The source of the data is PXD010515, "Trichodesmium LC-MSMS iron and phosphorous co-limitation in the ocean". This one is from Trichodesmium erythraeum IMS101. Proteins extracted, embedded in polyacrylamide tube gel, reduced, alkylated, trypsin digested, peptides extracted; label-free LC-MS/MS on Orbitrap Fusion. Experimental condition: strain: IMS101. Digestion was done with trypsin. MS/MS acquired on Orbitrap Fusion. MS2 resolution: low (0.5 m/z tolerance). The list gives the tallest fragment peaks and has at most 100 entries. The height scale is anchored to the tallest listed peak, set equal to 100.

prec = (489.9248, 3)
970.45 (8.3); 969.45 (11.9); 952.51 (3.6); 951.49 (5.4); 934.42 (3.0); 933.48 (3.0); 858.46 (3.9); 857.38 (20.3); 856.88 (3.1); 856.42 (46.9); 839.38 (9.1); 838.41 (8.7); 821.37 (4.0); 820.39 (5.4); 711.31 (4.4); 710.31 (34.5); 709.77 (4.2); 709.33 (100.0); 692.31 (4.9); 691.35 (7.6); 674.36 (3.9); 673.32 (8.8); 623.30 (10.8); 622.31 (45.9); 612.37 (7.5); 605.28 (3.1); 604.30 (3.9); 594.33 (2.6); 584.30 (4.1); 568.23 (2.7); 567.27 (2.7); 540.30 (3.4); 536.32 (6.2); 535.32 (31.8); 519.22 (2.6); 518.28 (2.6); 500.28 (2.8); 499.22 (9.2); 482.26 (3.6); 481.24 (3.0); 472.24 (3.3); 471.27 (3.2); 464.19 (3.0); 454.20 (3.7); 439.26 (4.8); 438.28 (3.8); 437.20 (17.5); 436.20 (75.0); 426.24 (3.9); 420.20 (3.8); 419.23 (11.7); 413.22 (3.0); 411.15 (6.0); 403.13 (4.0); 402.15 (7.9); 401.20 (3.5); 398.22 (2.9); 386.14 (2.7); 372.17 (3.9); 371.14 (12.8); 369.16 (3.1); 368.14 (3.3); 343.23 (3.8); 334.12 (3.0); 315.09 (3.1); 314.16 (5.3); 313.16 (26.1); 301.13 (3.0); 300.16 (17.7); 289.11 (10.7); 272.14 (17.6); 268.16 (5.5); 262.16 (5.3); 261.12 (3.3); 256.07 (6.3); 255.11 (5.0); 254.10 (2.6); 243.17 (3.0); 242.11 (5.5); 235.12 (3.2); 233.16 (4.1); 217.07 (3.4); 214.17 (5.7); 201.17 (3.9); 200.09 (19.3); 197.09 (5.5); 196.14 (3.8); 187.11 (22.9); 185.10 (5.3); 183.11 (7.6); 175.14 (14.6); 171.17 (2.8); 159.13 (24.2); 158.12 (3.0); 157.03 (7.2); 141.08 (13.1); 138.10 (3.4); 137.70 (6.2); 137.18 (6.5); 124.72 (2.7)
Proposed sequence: GEIAQIFSSVFNR (99%)
Molecular formula: C66H102N18O20
Monoisotopic mass: 1466.7518 Da
Precursor mass error: +0.5 ppm
Intensity explained: 58%
Source protein: NmrA-like (Tery_3563, Q10YM7)
Residues: 207-219
Taxon: Trichodesmium erythraeum
Order not shown by the fragments: G1-E2
Peak identities: 159.13: a2+; 175.14: y1+; 187.11: b2+; 272.14: a3+ or y2-NH3+; 289.11: y2+; 300.16: b3+; 371.14: b4+; 372.17: b4+ isotope; 419.23: y3-NH3+; 420.20: y3-NH3+ isotope; 436.20: y3+; 437.20: y3+ isotope; 481.24: b5-H2O+; 499.22: b5+; 500.28: b5+ isotope; 535.32: y4+; 536.32: y4+ isotope; 604.30: y5-H2O+; 612.37: b6+; 622.31: y5+; 623.30: y5+ isotope; 709.33: y6+; 838.41: y7-H2O+; 839.38: y7-NH3+; 856.42: y7+; 933.48: b9+; 969.45: y8+; 970.45: y8+ isotope